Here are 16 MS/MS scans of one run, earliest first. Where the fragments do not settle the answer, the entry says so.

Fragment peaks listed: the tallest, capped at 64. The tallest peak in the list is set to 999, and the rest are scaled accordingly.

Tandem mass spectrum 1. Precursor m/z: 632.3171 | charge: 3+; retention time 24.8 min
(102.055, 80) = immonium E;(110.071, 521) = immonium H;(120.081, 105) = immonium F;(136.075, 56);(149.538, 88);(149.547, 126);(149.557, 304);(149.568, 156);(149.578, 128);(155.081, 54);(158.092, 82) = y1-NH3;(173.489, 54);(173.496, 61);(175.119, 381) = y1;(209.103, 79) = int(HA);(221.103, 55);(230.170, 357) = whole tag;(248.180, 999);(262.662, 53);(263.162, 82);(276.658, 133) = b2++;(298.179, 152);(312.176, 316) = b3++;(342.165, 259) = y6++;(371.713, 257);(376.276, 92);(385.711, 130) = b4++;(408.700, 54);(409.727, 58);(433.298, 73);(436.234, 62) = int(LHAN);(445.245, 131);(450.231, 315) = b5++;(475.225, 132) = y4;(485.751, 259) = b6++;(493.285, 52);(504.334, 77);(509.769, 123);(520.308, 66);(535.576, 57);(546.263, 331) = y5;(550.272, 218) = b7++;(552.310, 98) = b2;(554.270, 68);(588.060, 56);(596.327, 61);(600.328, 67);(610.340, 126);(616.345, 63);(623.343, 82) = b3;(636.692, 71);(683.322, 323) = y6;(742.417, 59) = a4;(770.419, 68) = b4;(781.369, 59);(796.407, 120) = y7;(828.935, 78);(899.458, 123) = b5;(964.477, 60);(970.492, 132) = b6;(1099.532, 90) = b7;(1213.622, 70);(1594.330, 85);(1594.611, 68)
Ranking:
1. [+229.1629]-H[+57.0215]QAFEAELHANADR [leaning, 75%]
Observed mass: 1893.929 Da

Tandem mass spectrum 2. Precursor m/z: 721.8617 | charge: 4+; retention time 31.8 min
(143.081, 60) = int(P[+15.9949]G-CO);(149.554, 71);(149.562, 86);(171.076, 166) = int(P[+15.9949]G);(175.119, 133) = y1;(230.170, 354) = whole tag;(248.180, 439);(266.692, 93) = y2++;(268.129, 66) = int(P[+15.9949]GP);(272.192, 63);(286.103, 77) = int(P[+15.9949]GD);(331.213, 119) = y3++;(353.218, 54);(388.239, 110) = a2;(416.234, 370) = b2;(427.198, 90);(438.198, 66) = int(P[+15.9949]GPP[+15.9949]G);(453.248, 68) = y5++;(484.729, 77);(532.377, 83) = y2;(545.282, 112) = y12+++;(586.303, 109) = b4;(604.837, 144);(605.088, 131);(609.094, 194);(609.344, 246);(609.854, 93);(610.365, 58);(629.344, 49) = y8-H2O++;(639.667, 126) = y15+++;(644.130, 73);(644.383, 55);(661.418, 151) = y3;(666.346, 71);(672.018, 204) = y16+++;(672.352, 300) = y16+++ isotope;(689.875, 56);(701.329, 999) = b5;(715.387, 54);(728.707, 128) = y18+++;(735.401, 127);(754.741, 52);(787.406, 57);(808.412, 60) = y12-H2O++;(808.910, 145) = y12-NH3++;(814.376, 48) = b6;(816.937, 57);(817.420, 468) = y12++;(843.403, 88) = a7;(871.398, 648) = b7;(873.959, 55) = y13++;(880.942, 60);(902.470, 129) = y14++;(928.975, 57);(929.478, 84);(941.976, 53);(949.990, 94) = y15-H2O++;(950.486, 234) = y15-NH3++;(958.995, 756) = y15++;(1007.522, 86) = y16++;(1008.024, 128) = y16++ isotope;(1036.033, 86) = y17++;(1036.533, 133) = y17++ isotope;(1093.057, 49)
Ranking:
1. [+229.1629]-GEP[+15.9949]GDP[+15.9949]GPP[+15.9949]GLP[+15.9949]GTSVRDEDEK[+229.1629]R [leaning, 75%]
Observed mass: 2883.418 Da

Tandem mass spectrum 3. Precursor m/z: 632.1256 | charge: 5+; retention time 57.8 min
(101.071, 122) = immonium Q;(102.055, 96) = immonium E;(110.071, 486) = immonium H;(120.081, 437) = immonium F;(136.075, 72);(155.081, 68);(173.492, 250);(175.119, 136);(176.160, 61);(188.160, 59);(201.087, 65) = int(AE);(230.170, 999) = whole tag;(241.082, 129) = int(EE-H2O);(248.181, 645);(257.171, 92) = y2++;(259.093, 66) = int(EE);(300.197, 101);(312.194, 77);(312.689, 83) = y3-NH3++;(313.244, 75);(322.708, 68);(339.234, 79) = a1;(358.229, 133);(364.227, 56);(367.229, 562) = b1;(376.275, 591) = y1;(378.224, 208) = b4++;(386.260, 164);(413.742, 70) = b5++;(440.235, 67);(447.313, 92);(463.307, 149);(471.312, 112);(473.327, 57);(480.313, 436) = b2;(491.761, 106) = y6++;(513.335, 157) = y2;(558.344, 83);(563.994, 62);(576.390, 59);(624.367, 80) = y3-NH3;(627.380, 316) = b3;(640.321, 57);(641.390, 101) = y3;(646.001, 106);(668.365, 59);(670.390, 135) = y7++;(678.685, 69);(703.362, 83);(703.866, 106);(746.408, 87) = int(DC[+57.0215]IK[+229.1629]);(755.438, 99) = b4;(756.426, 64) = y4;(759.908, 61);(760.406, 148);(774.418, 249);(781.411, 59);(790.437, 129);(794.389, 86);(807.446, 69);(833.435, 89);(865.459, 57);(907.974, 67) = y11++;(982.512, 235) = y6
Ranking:
1. [+229.1629]-HLFQAEEEQSDC[+57.0215]IK[+229.1629]PEDQHK[+229.1629] with an M+1 precursor [confident, 98%]
Theoretical neutral mass: 3154.5962 Da
Explained intensity: 59%
Bonds covered: 12 of 19
Observed mass: 3155.592 Da (M+1 peak)

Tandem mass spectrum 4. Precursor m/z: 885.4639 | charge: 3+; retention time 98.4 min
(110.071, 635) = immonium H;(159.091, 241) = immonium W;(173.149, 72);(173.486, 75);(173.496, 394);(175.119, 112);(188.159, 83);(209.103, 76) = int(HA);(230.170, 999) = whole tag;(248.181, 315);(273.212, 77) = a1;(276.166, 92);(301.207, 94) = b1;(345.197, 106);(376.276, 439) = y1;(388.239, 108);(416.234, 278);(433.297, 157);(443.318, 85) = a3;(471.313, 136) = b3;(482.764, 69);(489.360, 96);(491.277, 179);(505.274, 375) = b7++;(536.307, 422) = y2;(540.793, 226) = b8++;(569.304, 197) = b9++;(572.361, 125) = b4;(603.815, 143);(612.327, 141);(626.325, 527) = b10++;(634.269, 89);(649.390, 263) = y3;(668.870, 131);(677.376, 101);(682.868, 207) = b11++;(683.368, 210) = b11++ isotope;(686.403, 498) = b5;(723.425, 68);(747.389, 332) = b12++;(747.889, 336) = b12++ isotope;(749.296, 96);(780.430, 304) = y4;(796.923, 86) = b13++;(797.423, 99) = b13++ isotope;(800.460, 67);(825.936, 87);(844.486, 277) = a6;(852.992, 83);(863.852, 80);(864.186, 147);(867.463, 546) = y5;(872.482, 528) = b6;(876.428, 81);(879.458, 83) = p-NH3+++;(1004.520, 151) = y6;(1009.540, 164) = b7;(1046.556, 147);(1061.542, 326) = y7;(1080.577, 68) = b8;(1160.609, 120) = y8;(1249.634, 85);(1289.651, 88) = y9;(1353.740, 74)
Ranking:
1. [+229.1629]-AGLTNWHAGNIEVGHSMIC[+57.0215]K[+229.1629] with an M+1 precursor [confident, 99%]
Theoretical neutral mass: 2652.3670 Da
Explained intensity: 71%
Bonds covered: 18 of 19
Observed mass: 2653.370 Da (M+1 peak)

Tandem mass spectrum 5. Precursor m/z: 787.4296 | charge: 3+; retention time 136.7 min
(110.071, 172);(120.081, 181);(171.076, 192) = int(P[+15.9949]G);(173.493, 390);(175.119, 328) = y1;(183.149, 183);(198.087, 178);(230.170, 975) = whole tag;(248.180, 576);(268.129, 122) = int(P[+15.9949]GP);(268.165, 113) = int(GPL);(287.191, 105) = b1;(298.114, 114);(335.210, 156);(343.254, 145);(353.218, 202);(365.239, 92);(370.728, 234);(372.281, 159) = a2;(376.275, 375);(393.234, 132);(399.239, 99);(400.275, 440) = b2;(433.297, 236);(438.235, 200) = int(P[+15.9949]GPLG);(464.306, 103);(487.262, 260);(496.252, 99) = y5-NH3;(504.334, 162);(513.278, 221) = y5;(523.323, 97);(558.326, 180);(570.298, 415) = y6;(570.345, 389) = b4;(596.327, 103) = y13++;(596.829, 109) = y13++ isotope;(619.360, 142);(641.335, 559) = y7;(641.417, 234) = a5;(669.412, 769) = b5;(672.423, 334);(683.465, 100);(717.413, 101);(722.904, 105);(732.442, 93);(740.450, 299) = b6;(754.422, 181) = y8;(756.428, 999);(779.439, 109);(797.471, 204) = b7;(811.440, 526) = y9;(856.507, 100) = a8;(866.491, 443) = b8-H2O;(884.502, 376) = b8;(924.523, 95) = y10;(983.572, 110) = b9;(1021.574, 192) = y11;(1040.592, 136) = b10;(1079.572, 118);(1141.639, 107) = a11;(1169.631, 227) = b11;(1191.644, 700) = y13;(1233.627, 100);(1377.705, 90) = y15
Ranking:
1. [+229.1629]-GLP[+15.9949]GVAGSVGEP[+15.9949]GPLGIAGPP[+15.9949]GAR [leaning, 70%]
Observed mass: 2359.267 Da

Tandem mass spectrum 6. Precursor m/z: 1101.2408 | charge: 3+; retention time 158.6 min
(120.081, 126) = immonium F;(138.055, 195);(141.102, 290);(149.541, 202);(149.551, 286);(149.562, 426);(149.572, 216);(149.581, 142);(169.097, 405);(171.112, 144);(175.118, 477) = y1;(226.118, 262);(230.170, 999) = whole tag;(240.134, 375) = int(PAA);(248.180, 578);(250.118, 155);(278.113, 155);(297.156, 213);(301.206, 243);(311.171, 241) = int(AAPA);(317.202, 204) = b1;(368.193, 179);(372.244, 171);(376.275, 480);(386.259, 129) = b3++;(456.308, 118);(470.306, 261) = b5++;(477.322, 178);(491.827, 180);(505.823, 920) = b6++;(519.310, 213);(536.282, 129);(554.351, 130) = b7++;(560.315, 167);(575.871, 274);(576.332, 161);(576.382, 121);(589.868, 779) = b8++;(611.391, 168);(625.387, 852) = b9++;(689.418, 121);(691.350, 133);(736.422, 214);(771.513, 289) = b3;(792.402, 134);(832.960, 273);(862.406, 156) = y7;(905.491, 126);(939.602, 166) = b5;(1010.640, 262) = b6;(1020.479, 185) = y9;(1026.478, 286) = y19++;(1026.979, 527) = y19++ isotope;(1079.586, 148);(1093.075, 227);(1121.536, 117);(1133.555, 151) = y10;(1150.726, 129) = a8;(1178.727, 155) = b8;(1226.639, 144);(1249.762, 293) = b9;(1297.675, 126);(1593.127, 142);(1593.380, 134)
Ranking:
1. [+229.1629]-SPK[+229.1629]PAAPAAPPFSSSC[+57.0215]GVLGTGLC[+57.0215]ELDR with an M+1 precursor [fairly confident, 90%]
Theoretical neutral mass: 3299.7048 Da
Explained intensity: 49%
Bonds covered: 11 of 27
Observed mass: 3300.701 Da (M+1 peak)

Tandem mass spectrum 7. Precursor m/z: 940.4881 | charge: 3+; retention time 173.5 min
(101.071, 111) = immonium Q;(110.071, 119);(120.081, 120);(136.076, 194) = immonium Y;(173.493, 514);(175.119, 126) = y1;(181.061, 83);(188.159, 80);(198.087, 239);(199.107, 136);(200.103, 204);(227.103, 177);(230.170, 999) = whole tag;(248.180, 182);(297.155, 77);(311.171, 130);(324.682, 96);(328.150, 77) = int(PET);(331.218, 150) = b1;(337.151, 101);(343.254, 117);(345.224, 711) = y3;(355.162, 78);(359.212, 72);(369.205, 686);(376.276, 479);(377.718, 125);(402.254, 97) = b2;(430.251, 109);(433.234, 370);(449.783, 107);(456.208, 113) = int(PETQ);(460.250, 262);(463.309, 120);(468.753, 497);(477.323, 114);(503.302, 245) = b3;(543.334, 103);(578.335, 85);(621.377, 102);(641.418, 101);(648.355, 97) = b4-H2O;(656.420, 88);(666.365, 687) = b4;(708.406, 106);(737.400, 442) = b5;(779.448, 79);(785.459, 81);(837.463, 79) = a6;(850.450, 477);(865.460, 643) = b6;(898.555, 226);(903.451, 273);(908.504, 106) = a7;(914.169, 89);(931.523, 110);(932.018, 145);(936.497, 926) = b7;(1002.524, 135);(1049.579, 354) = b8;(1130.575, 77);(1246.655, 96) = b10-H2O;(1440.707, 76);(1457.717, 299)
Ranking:
1. [+229.1629]-TATYAQALQSVPETQVSQLDNGLR [leaning, 80%]
2. [+229.1629]-TATYAQALQSVPETQVSQLNDGLR [doubtful, 10%]
Observed mass: 2818.442 Da

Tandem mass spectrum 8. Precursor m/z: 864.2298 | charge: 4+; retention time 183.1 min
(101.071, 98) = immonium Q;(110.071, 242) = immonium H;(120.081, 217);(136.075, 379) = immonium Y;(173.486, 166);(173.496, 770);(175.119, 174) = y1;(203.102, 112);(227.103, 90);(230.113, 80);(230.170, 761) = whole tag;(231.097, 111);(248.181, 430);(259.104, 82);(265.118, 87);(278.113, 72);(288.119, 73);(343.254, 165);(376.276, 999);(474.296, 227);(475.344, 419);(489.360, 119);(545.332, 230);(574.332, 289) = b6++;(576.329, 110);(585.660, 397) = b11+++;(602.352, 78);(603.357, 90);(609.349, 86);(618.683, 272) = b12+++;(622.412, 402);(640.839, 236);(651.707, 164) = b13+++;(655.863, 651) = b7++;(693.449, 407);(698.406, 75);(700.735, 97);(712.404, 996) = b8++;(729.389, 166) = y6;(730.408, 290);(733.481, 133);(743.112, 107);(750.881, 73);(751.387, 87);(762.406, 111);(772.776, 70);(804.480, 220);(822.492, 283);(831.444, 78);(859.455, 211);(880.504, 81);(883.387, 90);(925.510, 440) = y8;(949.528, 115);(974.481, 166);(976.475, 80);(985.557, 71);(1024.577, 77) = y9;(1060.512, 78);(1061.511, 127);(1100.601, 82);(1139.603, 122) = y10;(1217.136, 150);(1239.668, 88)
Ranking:
1. [+229.1629]-K[+229.1629]VTAC[+57.0215]EYLPPHVVVYVDVPVPEIQSR with an M+1 precursor [fairly confident, 90%]
Theoretical neutral mass: 3451.8943 Da
Explained intensity: 37%
Bonds covered: 11 of 25
Observed mass: 3452.890 Da (M+1 peak)

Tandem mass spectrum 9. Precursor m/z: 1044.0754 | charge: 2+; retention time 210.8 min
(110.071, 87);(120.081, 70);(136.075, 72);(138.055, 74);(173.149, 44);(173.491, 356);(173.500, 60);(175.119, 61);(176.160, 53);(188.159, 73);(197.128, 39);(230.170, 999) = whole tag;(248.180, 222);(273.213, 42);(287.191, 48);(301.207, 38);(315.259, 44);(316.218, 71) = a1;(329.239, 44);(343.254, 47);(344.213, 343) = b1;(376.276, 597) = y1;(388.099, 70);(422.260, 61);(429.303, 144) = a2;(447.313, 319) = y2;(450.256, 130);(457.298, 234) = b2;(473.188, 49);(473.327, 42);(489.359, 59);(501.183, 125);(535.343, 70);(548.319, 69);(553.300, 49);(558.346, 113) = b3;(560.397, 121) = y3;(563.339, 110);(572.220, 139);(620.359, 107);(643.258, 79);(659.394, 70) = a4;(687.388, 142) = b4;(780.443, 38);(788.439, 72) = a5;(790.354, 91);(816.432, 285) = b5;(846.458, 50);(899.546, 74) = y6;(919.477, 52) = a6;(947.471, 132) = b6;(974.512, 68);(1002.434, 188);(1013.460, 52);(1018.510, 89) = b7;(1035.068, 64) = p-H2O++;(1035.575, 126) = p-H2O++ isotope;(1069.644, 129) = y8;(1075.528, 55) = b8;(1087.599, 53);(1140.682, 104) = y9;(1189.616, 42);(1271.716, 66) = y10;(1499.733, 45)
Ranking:
1. [+229.1629]-NLTEEMAGLD[-18.0106]EIIAK[+229.1629] [tentative, 55%]
2. [+229.1629]-NLTEEMAGLDE[-18.0106]IIAK[+229.1629] [doubtful, 30%]
Observed mass: 2086.136 Da

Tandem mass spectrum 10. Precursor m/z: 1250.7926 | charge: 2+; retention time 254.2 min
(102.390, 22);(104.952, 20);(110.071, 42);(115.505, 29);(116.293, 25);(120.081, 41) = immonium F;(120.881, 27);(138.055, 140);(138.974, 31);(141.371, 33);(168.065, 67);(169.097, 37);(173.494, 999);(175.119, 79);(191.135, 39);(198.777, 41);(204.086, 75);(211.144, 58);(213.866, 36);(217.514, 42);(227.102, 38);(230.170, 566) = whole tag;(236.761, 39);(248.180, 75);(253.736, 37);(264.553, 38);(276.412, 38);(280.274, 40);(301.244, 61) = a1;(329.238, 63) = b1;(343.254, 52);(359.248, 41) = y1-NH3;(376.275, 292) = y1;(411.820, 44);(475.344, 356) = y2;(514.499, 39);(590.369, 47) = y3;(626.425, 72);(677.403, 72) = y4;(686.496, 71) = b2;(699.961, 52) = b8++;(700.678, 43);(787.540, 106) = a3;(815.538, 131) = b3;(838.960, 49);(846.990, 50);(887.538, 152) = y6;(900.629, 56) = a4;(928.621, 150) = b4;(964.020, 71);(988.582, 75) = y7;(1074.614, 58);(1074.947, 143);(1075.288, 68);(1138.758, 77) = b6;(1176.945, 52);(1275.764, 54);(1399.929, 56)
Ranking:
1. [+229.1629]-VK[+229.1629]ELPLIFITPLSDVK[+229.1629] with an M+1 precursor [confident, 99%]
Theoretical neutral mass: 2498.5696 Da
Explained intensity: 45%
Bonds covered: 12 of 15
Observed mass: 2499.571 Da (M+1 peak)

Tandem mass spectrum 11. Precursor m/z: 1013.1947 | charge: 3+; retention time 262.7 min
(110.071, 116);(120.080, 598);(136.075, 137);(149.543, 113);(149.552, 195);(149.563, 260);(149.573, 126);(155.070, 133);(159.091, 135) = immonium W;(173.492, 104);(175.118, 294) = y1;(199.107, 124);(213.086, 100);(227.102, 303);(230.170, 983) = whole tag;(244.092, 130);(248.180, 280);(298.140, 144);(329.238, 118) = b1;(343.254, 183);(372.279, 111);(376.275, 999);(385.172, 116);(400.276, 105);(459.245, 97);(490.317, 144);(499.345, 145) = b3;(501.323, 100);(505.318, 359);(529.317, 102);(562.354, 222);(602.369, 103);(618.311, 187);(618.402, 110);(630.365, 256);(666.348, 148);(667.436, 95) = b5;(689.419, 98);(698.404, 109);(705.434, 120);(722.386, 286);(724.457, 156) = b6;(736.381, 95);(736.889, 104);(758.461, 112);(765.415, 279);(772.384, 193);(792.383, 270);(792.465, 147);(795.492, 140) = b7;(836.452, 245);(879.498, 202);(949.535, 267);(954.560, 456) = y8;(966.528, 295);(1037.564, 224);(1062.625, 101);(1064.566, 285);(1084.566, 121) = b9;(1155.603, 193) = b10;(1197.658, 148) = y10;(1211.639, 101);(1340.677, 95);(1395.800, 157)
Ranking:
1. [+229.1629]-VLGPAGAEC[+57.0215]APTADTQAGWPEVLELVR with an M+1 precursor [fairly confident, 90%]
Theoretical neutral mass: 3035.5589 Da
Explained intensity: 23%
Bonds covered: 10 of 26
Observed mass: 3036.562 Da (M+1 peak)

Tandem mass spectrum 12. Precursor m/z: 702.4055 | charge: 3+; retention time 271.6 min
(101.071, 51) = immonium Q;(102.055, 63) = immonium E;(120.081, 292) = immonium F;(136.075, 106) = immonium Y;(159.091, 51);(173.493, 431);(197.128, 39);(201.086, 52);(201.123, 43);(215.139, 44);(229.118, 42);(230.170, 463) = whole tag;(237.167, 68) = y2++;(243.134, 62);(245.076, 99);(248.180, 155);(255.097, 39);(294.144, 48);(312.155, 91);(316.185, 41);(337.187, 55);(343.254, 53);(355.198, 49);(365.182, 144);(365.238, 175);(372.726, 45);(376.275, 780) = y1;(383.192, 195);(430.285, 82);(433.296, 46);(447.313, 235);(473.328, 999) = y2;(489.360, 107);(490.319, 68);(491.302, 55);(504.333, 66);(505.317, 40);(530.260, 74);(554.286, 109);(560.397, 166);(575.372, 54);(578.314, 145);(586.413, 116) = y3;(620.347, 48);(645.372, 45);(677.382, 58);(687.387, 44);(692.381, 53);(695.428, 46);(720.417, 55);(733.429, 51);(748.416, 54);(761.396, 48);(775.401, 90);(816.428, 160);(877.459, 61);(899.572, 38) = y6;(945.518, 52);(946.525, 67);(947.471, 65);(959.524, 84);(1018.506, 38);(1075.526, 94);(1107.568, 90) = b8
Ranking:
1. [+229.1629]-QLSAFGQ[-17.0265]YVAEILPK[+229.1629] [doubtful, 15%]
2. [+229.1629]-Q[-17.0265]LSAFGQYVAEILPK[+229.1629] [doubtful, 15%]
3. [+229.1629]-ISADAMMQALLGARAK[+229.1629] [doubtful, 5%]
Observed mass: 2104.195 Da

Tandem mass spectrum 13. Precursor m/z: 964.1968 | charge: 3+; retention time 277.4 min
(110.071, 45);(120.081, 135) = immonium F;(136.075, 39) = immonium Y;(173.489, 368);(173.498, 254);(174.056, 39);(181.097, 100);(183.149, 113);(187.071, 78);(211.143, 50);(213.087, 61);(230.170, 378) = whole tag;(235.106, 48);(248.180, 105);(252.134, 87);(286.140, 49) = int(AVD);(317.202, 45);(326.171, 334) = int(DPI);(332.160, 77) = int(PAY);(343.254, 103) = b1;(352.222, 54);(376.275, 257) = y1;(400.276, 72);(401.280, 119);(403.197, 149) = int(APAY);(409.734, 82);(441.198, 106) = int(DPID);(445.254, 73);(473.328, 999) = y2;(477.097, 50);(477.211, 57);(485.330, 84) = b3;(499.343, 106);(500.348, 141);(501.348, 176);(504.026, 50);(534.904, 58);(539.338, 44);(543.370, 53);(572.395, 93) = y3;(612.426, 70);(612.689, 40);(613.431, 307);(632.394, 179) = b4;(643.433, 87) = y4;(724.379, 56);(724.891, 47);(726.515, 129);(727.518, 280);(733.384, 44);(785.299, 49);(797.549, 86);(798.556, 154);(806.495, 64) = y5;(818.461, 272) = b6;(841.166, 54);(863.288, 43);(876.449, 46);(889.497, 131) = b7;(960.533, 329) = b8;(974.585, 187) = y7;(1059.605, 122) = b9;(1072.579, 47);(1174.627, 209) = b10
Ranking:
1. [+229.1629]-IAAFADAAVDPIDFPTAPAYAVPK[+229.1629] with an M+1 precursor [confident, 99%]
Theoretical neutral mass: 2888.5730 Da
Explained intensity: 52%
Bonds covered: 14 of 23
Observed mass: 2889.569 Da (M+1 peak)

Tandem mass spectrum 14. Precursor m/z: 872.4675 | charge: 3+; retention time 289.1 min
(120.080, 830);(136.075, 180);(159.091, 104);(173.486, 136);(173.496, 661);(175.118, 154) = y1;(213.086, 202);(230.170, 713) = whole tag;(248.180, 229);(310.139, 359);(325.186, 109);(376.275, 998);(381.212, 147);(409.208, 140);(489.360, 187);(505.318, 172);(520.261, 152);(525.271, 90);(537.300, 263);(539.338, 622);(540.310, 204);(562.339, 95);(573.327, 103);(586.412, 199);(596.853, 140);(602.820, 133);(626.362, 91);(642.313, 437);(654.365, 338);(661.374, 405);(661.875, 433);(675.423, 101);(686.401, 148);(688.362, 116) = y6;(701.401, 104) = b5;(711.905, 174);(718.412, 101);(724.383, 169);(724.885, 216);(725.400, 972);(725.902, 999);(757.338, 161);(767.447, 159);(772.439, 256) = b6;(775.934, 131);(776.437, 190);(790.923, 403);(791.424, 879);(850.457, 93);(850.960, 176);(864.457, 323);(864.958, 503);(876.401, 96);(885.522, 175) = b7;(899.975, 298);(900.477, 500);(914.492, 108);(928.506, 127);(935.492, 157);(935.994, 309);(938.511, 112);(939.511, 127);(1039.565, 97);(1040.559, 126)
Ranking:
1. [+229.1629]-VDASVALVC[+57.0215]DLQNTVIN[+0.9840]DLIGR [tentative, 50%]
2. [+229.1629]-VDASVALVC[+57.0215]DLQN[+0.9840]TVINDLIGR [doubtful, 5%]
Observed mass: 2614.381 Da

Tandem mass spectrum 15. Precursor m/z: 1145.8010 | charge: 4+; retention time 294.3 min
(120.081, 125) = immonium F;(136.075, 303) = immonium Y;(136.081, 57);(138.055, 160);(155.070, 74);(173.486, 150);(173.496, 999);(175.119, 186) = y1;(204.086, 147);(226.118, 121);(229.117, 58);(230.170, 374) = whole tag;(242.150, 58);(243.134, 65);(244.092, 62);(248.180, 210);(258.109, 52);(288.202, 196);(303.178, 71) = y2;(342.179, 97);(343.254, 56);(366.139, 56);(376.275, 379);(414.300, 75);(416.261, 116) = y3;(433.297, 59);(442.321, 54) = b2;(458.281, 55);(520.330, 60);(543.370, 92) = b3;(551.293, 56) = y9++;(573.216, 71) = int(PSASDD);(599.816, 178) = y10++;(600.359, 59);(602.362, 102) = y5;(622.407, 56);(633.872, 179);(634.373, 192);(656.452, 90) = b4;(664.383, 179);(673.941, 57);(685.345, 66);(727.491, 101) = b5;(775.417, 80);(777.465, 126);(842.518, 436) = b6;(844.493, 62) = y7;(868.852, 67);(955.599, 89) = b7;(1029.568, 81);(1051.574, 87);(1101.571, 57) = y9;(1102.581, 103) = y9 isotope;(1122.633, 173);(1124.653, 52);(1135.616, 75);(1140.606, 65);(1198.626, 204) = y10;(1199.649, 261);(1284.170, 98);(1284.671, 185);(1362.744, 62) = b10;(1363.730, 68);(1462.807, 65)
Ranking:
1. [+229.1629]-VLTLADLEDYVPQEGETFGC[+57.0215]SGPTPSASDDPPC[+57.0215]EISVLQR with an M+1 precursor [fairly confident, 90%]
Theoretical neutral mass: 4578.1621 Da
Explained intensity: 35%
Bonds covered: 14 of 39
Observed mass: 4579.175 Da (M+1 peak)

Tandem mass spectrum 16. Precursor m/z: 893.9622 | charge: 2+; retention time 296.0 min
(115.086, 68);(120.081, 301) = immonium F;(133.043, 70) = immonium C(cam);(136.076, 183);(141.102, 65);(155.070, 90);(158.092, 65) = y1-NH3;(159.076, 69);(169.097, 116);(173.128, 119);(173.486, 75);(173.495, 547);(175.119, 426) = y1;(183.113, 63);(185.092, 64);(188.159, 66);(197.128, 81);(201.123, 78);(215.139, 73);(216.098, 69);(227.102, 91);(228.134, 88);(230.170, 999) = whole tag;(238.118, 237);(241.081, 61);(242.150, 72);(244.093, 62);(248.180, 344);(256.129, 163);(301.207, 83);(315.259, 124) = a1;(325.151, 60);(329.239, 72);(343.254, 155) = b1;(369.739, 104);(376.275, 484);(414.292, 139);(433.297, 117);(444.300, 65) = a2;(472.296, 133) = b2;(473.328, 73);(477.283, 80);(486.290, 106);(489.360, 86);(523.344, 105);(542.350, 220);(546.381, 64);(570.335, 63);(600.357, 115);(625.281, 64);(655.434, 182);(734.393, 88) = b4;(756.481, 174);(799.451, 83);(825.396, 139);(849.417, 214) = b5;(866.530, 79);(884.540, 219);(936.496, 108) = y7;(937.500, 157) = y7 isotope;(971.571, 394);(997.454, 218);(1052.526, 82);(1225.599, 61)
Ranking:
1. [+229.1629]-IEFDDFVEC[+57.0215]LLR with an M+2 precursor [leaning, 70%]
Observed mass: 1785.910 Da (M+2 peak)

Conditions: The sample material stems from Sus scrofa domesticus. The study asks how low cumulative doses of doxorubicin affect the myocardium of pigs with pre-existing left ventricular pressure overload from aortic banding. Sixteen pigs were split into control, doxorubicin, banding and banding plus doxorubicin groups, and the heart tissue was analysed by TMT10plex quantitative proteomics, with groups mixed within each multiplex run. Conditions of this sample: strain: Large White; material: myocardial tissue. Digest: trypsin. Peptides were fragmented with HCD and the spectra were recorded on Orbitrap Fusion.